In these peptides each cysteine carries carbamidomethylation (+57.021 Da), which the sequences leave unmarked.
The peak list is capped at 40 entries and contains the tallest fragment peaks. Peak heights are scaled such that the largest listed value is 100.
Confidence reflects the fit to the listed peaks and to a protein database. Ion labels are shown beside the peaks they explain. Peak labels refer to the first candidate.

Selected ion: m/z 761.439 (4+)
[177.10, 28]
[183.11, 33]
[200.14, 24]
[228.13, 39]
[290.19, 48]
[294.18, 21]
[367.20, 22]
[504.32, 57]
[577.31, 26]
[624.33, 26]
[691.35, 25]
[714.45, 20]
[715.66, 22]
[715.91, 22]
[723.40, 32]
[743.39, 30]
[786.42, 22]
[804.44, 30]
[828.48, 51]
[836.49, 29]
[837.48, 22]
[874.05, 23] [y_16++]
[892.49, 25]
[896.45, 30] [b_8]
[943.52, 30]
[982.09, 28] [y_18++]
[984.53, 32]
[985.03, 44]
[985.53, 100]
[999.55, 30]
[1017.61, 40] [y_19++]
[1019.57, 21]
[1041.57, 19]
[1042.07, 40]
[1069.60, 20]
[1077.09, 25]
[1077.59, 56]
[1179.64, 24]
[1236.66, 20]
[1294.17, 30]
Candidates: {"LAKSYDAFLASESLIKQIPRLLGPGLNK": "60%"}
Observed mass: 3041.727 Da
Probable second peptide in the scan: INPQHTIPTLVDNGFALWESRAIQVYLVEKYGK (5+, m/z 760.81): b_2 (228.13), y_3 (367.20), y_5 (624.33), b_6 (691.35), y_6 (723.40), b_7 (804.44), y_7 (836.49), y_8 (999.55)

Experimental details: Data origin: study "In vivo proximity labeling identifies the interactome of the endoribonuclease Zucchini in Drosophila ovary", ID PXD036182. The sample is from Drosophila melanogaster. Sample conditions: material: ovary; genotype: transgenic Zucchini-TurboID; treatment: bait: Zucchini-TurboID; extract: streptavidin-enriched biotinylated peptides. Protease used: trypsin. Fragmentation: HCD; instrument: Orbitrap Eclipse.